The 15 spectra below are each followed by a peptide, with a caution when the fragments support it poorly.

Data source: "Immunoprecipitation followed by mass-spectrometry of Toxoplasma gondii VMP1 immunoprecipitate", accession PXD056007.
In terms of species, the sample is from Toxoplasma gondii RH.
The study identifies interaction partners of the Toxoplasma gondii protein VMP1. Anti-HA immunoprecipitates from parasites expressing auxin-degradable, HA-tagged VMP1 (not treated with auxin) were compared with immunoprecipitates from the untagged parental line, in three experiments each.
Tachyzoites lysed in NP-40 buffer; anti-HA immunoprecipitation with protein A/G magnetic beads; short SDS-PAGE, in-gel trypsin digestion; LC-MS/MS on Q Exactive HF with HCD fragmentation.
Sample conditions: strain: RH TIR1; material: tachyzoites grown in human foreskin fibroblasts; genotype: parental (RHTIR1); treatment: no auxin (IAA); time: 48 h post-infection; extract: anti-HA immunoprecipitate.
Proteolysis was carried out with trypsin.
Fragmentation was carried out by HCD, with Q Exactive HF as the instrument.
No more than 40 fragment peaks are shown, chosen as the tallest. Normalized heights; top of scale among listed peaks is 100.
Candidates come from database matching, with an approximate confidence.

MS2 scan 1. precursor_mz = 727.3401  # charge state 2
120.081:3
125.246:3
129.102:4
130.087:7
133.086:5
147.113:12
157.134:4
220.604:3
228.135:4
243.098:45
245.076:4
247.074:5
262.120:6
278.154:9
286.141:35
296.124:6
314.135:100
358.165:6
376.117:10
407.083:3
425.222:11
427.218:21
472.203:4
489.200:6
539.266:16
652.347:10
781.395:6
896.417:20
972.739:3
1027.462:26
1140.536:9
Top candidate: [Formyl]-VDALMDEINFMK [high, 85%]
Mods: formylation on the N-terminus; Backbone bonds with an ion: 10 of 11; Source protein: Keratin, type II cytoskeletal 5 (KRT5, P13647); Species: Homo sapiens; Precursor neutral mass: 1452.666 Da
Peak assignments:
120.081:3 imm. F
125.246:3 unknown
129.102:4 y1-H2O
130.087:7 y1-NH3
133.086:5 unknown
147.113:12 y1
157.134:4 unknown
220.604:3 unknown
228.135:4 int(IN)
243.098:45 b2
245.076:4 int(DE)
247.074:5 int(MD)
262.120:6 int(NF)
278.154:9 y2
286.141:35 a3
296.124:6 b3-H2O
314.135:100 b3
358.165:6 unknown
376.117:10 int(MDE)
407.083:3 unknown
425.222:11 y3
427.218:21 b4
472.203:4 int(DEIN)
489.200:6 int(LMDE)
539.266:16 y4
652.347:10 y5
781.395:6 y6
896.417:20 y7
972.739:3 unknown
1027.462:26 y8
1140.536:9 y9

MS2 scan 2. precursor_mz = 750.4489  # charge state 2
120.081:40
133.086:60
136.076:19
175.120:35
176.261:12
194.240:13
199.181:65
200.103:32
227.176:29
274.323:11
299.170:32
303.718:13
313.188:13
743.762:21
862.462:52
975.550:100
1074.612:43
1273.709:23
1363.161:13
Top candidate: LIAQVIS[Formyl]SLTASLR [very low, 10%]; alternatively LIAQVISS[Formyl]LTASLR [very low, 10%]; alternatively LIAQVISSLTAS[Formyl]LR [very low, 10%]; alternatively LIAQVISSLT[Formyl]ASLR [very low, 10%]
Localization is not certain.
Precursor neutral mass: 1498.883 Da
Peak assignments under the best match:
120.081:40 unknown
133.086:60 unknown
136.076:19 unknown
175.120:35 y1
176.261:12 unknown
194.240:13 unknown
199.181:65 a2
200.103:32 int(AQ)
227.176:29 b2
274.323:11 unknown
299.170:32 int(AQV)
303.718:13 unknown
313.188:13 int(IAQ)
743.762:21 unknown
862.462:52 y8
975.550:100 y9
1074.612:43 y10
1273.709:23 y12
1363.161:13 unknown

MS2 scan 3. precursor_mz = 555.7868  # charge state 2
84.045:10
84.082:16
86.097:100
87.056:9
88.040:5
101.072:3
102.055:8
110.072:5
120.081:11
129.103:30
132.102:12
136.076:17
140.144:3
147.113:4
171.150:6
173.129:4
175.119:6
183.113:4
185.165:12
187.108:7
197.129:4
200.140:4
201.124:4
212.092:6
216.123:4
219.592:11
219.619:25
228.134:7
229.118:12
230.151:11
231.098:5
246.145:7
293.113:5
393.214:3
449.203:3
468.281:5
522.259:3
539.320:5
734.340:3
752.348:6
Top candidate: TKYETELNL [very high, 99%]
Mods: none; Backbone bonds with an ion: 6 of 8; Source protein: Keratin, type I cytoskeletal 14 (KRT14, P02533); Species: Homo sapiens; Precursor neutral mass: 1109.559 Da
Peak assignments:
84.045:10 imm. E-H2O
84.082:16 imm. K-NH3
86.097:100 imm. L/I
87.056:9 imm. N
88.040:5 unknown
101.072:3 unknown
102.055:8 imm. E
110.072:5 unknown
120.081:11 unknown
129.103:30 unknown
132.102:12 y1
136.076:17 imm. Y
140.144:3 unknown
147.113:4 unknown
171.150:6 unknown
173.129:4 unknown
175.119:6 unknown
183.113:4 unknown
185.165:12 unknown
187.108:7 unknown
197.129:4 unknown
200.140:4 unknown
201.124:4 unknown
212.092:6 unknown
216.123:4 unknown
219.592:11 unknown
219.619:25 unknown
228.134:7 y2-H2O
229.118:12 y2-NH3
230.151:11 b2
231.098:5 int(ET)
246.145:7 y2
293.113:5 int(YE)
393.214:3 b3
449.203:3 unknown
468.281:5 unknown
522.259:3 b4
539.320:5 unknown
734.340:3 b6-H2O
752.348:6 b6

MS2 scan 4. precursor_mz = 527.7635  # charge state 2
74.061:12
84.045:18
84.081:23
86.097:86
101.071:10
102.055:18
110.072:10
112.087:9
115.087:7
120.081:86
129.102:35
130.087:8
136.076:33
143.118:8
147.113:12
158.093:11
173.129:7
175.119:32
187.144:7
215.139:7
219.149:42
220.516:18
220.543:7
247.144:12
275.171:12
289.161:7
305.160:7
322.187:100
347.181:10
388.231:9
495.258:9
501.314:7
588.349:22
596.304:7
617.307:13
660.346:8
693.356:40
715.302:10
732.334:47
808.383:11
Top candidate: VFDPTGYAGK [very high, 99%]
Mods: none; Backbone bonds with an ion: 6 of 9; Source protein: Uncharacterized protein (BN1205_033810, A0A125YIU6); Species: Toxoplasma gondii; Precursor neutral mass: 1053.512 Da
Peak assignments:
74.061:12 imm. T
84.045:18 unknown
84.081:23 imm. K-NH3
86.097:86 unknown
101.071:10 unknown
102.055:18 unknown
110.072:10 unknown
112.087:9 unknown
115.087:7 unknown
120.081:86 imm. F
129.102:35 y1-H2O
130.087:8 y1-NH3
136.076:33 imm. Y
143.118:8 unknown
147.113:12 y1
158.093:11 unknown
173.129:7 unknown
175.119:32 unknown
187.144:7 unknown
215.139:7 unknown
219.149:42 a2
220.516:18 unknown
220.543:7 unknown
247.144:12 b2
275.171:12 y3
289.161:7 unknown
305.160:7 unknown
322.187:100 unknown
347.181:10 y7^2+
388.231:9 unknown
495.258:9 y5
501.314:7 unknown
588.349:22 unknown
596.304:7 y6
617.307:13 unknown
660.346:8 unknown
693.356:40 y7
715.302:10 unknown
732.334:47 unknown
808.383:11 y8

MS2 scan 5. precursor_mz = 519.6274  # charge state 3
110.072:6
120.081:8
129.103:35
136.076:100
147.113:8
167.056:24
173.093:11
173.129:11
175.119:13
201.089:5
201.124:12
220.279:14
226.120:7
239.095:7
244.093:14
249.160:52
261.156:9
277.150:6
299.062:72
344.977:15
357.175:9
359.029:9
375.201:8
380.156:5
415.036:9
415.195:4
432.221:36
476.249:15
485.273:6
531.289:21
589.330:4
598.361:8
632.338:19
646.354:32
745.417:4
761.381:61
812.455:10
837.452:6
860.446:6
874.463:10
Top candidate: LKDQIVDLTVGNNK [very high, 99%]
Mods: none; Backbone bonds with an ion: 10 of 13; Source protein: Keratin, type I cytoskeletal 9 (KRT9, P35527); Species: Homo sapiens; Precursor neutral mass: 1555.860 Da
Peak assignments:
110.072:6 unknown
120.081:8 unknown
129.103:35 y1-H2O
136.076:100 unknown
147.113:8 y1
167.056:24 unknown
173.093:11 unknown
173.129:11 unknown
175.119:13 unknown
201.089:5 unknown
201.124:12 unknown
220.279:14 unknown
226.120:7 unknown
239.095:7 unknown
244.093:14 unknown
249.160:52 unknown
261.156:9 y2
277.150:6 unknown
299.062:72 unknown
344.977:15 unknown
357.175:9 unknown
359.029:9 unknown
375.201:8 y3
380.156:5 unknown
415.036:9 unknown
415.195:4 y4-NH3
432.221:36 y4
476.249:15 unknown
485.273:6 b4
531.289:21 y5
589.330:4 unknown
598.361:8 b5
632.338:19 y6
646.354:32 unknown
745.417:4 y7
761.381:61 unknown
812.455:10 b7
837.452:6 unknown
860.446:6 y8
874.463:10 unknown

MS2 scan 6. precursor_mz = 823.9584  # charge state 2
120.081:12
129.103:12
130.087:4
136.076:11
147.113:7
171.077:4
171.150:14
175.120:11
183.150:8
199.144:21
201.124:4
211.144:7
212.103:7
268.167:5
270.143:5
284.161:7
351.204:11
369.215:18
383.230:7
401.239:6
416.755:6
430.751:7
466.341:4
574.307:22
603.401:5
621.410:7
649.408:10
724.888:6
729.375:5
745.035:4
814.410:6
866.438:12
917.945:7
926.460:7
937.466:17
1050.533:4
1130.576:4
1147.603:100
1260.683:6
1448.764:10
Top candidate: VVSTLPITHQD[Dehydrated]WLR [very low, 35%]; alternatively VVSTLPIT[Dehydrated]HQDWLR [very low, 5%]
Localization is not certain.
Precursor neutral mass: 1645.902 Da
Peak assignments under the best match:
120.081:12 unknown
129.103:12 unknown
130.087:4 unknown
136.076:11 unknown
147.113:7 unknown
171.077:4 unknown
171.150:14 a2
175.120:11 y1
183.150:8 int(LP-CO)
199.144:21 b2
201.124:4 unknown
211.144:7 int(LP)
212.103:7 unknown
268.167:5 b3-H2O
270.143:5 unknown
284.161:7 unknown
351.204:11 unknown
369.215:18 b4-H2O
383.230:7 unknown
401.239:6 int(VSTL)
416.755:6 unknown
430.751:7 unknown
466.341:4 unknown
574.307:22 y9^2+
603.401:5 unknown
621.410:7 unknown
649.408:10 unknown
724.888:6 y12^2+
729.375:5 unknown
745.035:4 unknown
814.410:6 unknown
866.438:12 unknown
917.945:7 unknown
926.460:7 unknown
937.466:17 y7
1050.533:4 unknown
1130.576:4 y9-NH3
1147.603:100 y9
1260.683:6 y10
1448.764:10 y12

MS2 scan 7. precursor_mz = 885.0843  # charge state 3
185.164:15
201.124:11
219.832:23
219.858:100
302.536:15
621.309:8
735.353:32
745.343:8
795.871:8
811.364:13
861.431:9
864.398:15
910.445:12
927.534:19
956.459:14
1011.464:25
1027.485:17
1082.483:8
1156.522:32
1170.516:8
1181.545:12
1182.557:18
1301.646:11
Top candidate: [Formyl]-AYHEQLSVAEITNSAFEPASMMAK [very low, 20%]; alternatively AYHEQLS[Formyl]VAEITNSAFEPASMMAK [very low, 15%]
Localization is not certain.
Precursor neutral mass: 2652.231 Da
Peak assignments under the best match:
185.164:15 unknown
201.124:11 y2-NH3
219.832:23 unknown
219.858:100 unknown
302.536:15 unknown
621.309:8 unknown
735.353:32 y7
745.343:8 unknown
795.871:8 unknown
811.364:13 unknown
861.431:9 unknown
864.398:15 y8
910.445:12 unknown
927.534:19 unknown
956.459:14 b8
1011.464:25 y9
1027.485:17 b9
1082.483:8 y10
1156.522:32 b10
1170.516:8 unknown
1181.545:12 unknown
1182.557:18 unknown
1301.646:11 unknown

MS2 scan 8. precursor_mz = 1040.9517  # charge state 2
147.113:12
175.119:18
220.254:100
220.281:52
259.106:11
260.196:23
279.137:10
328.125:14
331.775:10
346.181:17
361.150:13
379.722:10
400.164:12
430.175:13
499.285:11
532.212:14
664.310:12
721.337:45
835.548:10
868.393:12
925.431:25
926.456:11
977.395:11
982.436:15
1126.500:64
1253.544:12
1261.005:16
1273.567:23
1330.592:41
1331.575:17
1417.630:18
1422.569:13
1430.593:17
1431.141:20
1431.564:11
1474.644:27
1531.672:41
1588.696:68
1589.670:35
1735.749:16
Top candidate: GGGSSFGGGSGFSGGGFGGGGFGGGR [very high, 99%]
Mods: none; Backbone bonds with an ion: 16 of 25; Source protein: Keratin, type II cytoskeletal 2 epidermal (KRT2, P35908); Species: Homo sapiens; Precursor neutral mass: 2079.889 Da
Peak assignments:
147.113:12 unknown
175.119:18 y1
220.254:100 unknown
220.281:52 unknown
259.106:11 b4
260.196:23 unknown
279.137:10 unknown
328.125:14 b5-H2O
331.775:10 unknown
346.181:17 y4
361.150:13 unknown
379.722:10 unknown
400.164:12 unknown
430.175:13 unknown
499.285:11 unknown
532.212:14 b7-H2O
664.310:12 y8
721.337:45 y9
835.548:10 unknown
868.393:12 y10
925.431:25 y11
926.456:11 unknown
977.395:11 unknown
982.436:15 y12
1126.500:64 y14
1253.544:12 unknown
1261.005:16 unknown
1273.567:23 y15
1330.592:41 y16
1331.575:17 unknown
1417.630:18 y17
1422.569:13 unknown
1430.593:17 unknown
1431.141:20 unknown
1431.564:11 unknown
1474.644:27 y18
1531.672:41 y19
1588.696:68 y20
1589.670:35 unknown
1735.749:16 y21

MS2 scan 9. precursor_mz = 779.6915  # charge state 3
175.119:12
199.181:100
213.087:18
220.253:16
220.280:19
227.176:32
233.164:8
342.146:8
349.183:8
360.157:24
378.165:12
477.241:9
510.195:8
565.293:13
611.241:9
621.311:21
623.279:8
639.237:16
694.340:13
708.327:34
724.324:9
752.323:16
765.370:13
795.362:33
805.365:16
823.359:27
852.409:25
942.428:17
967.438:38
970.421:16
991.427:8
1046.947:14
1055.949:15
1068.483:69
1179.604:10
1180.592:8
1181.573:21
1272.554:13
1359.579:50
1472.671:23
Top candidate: LLEGEDAHLSSS[Formyl]QFSSGSQSSR [very low, 30%]; alternatively LLEGEDAHLSS[Formyl]SQFSSGSQSSR [very low, 30%]; alternatively LLEGEDAHLSSSQFS[Formyl]SGSQSSR [very low, 20%]
Localization is not certain.
Source protein: Keratin, type I cytoskeletal 14 (KRT14, P02533); Species: Homo sapiens; Precursor neutral mass: 2336.053 Da
Peak assignments under the best match:
175.119:12 y1
199.181:100 a2
213.087:18 unknown
220.253:16 unknown
220.280:19 unknown
227.176:32 b2
233.164:8 unknown
342.146:8 unknown
349.183:8 y3
360.157:24 unknown
378.165:12 unknown
477.241:9 y4
510.195:8 unknown
565.293:13 unknown
611.241:9 unknown
621.311:21 unknown
623.279:8 unknown
639.237:16 unknown
694.340:13 unknown
708.327:34 y7
724.324:9 unknown
752.323:16 unknown
765.370:13 unknown
795.362:33 y8
805.365:16 y15^2+
823.359:27 unknown
852.409:25 unknown
942.428:17 y9
967.438:38 unknown
970.421:16 unknown
991.427:8 y19^2+
1046.947:14 y20-H2O^2+
1055.949:15 y20^2+
1068.483:69 unknown
1179.604:10 unknown
1180.592:8 unknown
1181.573:21 unknown
1272.554:13 y12
1359.579:50 y13
1472.671:23 y14

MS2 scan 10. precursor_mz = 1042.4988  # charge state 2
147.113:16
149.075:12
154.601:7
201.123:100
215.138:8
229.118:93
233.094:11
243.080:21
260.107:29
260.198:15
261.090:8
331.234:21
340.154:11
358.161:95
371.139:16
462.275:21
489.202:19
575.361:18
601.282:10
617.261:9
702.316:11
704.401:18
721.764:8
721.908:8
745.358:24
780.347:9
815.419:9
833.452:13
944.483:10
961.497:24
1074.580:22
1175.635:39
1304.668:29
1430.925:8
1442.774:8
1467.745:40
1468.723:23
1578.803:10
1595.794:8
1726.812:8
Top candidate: DLEMQYETLQEELMALK [very high, 99%]
Mods: none; Backbone bonds with an ion: 15 of 16; Source protein: Keratin, type I cytoskeletal 9 (KRT9, P35527); Species: Homo sapiens; Precursor neutral mass: 2082.983 Da
Peak assignments:
147.113:16 y1
149.075:12 unknown
154.601:7 unknown
201.123:100 a2
215.138:8 int(TL)
229.118:93 b2
233.094:11 int(EM-CO)
243.080:21 int(EM-H2O)
260.107:29 int(MQ)
260.198:15 y2
261.090:8 int(EM)
331.234:21 y3
340.154:11 b3-H2O
358.161:95 b3
371.139:16 unknown
462.275:21 y4
489.202:19 b4
575.361:18 y5
601.282:10 unknown
617.261:9 b5
702.316:11 unknown
704.401:18 y6
721.764:8 unknown
721.908:8 unknown
745.358:24 unknown
780.347:9 unknown
815.419:9 unknown
833.452:13 y7
944.483:10 y8-NH3
961.497:24 y8
1074.580:22 y9
1175.635:39 y10
1304.668:29 y11
1430.925:8 unknown
1442.774:8 unknown
1467.745:40 y12
1468.723:23 unknown
1578.803:10 unknown
1595.794:8 y13
1726.812:8 unknown

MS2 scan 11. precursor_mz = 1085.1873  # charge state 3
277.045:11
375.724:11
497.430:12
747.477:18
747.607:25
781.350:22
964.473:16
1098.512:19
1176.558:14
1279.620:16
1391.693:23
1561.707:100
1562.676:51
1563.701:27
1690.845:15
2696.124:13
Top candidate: HVLGEWEIQEGLWLPC[Carbamidomethyl]QEEGNLTTDAAR via the M+2 peak [low, 60%]
Precursor neutral mass: 3252.540 Da (M+2 peak)
Peak assignments:
277.045:11 unknown
375.724:11 unknown
497.430:12 unknown
747.477:18 unknown
747.607:25 unknown
781.350:22 y14^2+
964.473:16 b8
1098.512:19 unknown
1176.558:14 y11
1279.620:16 unknown
1391.693:23 b12
1561.707:100 y14
1562.676:51 unknown
1563.701:27 unknown
1690.845:15 b14
2696.124:13 unknown

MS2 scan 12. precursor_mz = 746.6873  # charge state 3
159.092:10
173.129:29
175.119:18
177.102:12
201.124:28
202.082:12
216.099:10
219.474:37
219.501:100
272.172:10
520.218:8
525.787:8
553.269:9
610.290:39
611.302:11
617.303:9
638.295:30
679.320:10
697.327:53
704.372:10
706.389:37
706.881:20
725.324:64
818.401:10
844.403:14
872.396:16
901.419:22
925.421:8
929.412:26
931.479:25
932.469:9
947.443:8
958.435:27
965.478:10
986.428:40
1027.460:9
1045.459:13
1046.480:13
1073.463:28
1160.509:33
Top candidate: ISSSKGSLGGGFSS[Formyl]GGFSGGSFSR [very low, 15%]; alternatively ISSSKGSLGGGFS[Formyl]SGGFSGGSFSR [very low, 15%]; alternatively ISSSKGSLGGGFSSGGFS[Formyl]GGSFSR [very low, 10%]
Localization is not certain.
Precursor neutral mass: 2237.040 Da
Peak assignments under the best match:
159.092:10 unknown
173.129:29 a2
175.119:18 y1
177.102:12 unknown
201.124:28 b2
202.082:12 int(SGG)
216.099:10 unknown
219.474:37 unknown
219.501:100 unknown
272.172:10 unknown
520.218:8 unknown
525.787:8 unknown
553.269:9 y5
610.290:39 y6
611.302:11 unknown
617.303:9 unknown
638.295:30 unknown
679.320:10 y7-H2O
697.327:53 y7
704.372:10 unknown
706.389:37 unknown
706.881:20 unknown
725.324:64 unknown
818.401:10 unknown
844.403:14 y8
872.396:16 unknown
901.419:22 y9
925.421:8 unknown
929.412:26 unknown
931.479:25 b11
932.469:9 unknown
947.443:8 unknown
958.435:27 y10
965.478:10 unknown
986.428:40 unknown
1027.460:9 unknown
1045.459:13 unknown
1046.480:13 unknown
1073.463:28 y11
1160.509:33 y12

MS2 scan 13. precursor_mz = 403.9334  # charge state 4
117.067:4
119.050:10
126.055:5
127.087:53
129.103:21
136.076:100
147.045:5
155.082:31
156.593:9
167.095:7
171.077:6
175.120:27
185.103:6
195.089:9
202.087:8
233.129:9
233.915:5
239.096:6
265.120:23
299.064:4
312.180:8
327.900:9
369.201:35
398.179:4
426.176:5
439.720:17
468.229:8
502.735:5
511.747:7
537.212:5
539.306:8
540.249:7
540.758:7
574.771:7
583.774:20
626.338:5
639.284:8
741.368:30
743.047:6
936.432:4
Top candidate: GPYESGSGHS[Formyl]SGLGHR [high, 85%]; alternatively GPYESGSGHSS[Formyl]GLGHR [very low, 5%]
Localization is not certain.
Mods: formylation on S10; Backbone bonds with an ion: 12 of 15; Source protein: Hornerin (HRNR, Q86YZ3); Species: Homo sapiens; Precursor neutral mass: 1611.704 Da
Peak assignments under the best match:
117.067:4 unknown
119.050:10 unknown
126.055:5 unknown
127.087:53 a2
129.103:21 unknown
136.076:100 imm. Y
147.045:5 unknown
155.082:31 b2
156.593:9 y2^2+
167.095:7 int(GH-CO)
171.077:6 unknown
175.120:27 y1
185.103:6 y3^2+
195.089:9 int(GH)
202.087:8 unknown
233.129:9 y4-NH3^2+
233.915:5 unknown
239.096:6 unknown
265.120:23 unknown
299.064:4 unknown
312.180:8 y2
327.900:9 unknown
369.201:35 y3
398.179:4 unknown
426.176:5 unknown
439.720:17 y8^2+
468.229:8 y9^2+
502.735:5 y10-H2O^2+
511.747:7 y10^2+
537.212:5 unknown
539.306:8 y5
540.249:7 y11^2+
540.758:7 unknown
574.771:7 y12-H2O^2+
583.774:20 y12^2+
626.338:5 y6
639.284:8 y13-H2O^2+
741.368:30 y7
743.047:6 unknown
936.432:4 unknown

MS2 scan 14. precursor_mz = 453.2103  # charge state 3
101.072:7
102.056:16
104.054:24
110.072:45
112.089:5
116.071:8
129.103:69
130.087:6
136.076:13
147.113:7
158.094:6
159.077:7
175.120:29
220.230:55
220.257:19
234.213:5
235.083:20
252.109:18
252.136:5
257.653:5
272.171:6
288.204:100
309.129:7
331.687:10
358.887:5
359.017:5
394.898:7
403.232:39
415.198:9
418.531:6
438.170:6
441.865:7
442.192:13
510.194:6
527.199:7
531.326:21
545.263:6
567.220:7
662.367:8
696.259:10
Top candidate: NHE[Carbamidomethyl]EEMKDLR [low, 55%]; alternatively NHEEE[Carbamidomethyl]MKDLR [very low, 10%]; alternatively NHEE[Carbamidomethyl]EMKDLR [very low, 10%]
Localization is not certain.
Precursor neutral mass: 1356.609 Da
Peak assignments under the best match:
101.072:7 unknown
102.056:16 imm. E
104.054:24 imm. M
110.072:45 imm. H
112.089:5 imm. R-NH3
116.071:8 unknown
129.103:69 unknown
130.087:6 unknown
136.076:13 unknown
147.113:7 unknown
158.094:6 y1-NH3
159.077:7 unknown
175.120:29 y1
220.230:55 unknown
220.257:19 unknown
234.213:5 unknown
235.083:20 b2-NH3
252.109:18 b2
252.136:5 unknown
257.653:5 y4-NH3^2+
272.171:6 unknown
288.204:100 y2
309.129:7 unknown
331.687:10 y5^2+
358.887:5 unknown
359.017:5 unknown
394.898:7 unknown
403.232:39 y3
415.198:9 y9^3+
418.531:6 unknown
438.170:6 b3
441.865:7 unknown
442.192:13 unknown
510.194:6 unknown
527.199:7 b8-NH3^2+
531.326:21 y4
545.263:6 unknown
567.220:7 b4
662.367:8 y5
696.259:10 b5

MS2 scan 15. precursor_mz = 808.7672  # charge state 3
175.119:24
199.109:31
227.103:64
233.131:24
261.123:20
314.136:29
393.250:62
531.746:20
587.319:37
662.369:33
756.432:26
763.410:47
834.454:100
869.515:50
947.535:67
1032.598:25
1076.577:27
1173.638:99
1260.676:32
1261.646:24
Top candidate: YPPVVTVLYMSPEIATC[Carbamidomethyl]LITR via the M+1 peak [very high, 99%]
Mods: carbamidomethylation on C17; Backbone bonds with an ion: 11 of 20; Precursor neutral mass: 2423.280 Da (M+1 peak)
Peak assignments:
175.119:24 y1
199.109:31 int(PE-CO)
227.103:64 int(PE)
233.131:24 a2
261.123:20 b2
314.136:29 int(SPE)
393.250:62 int(PPVV)
531.746:20 unknown
587.319:37 y10^2+
662.369:33 y5
756.432:26 b7
763.410:47 y6
834.454:100 y7
869.515:50 b8
947.535:67 y8
1032.598:25 unknown
1076.577:27 y9
1173.638:99 y10
1260.676:32 y11
1261.646:24 unknown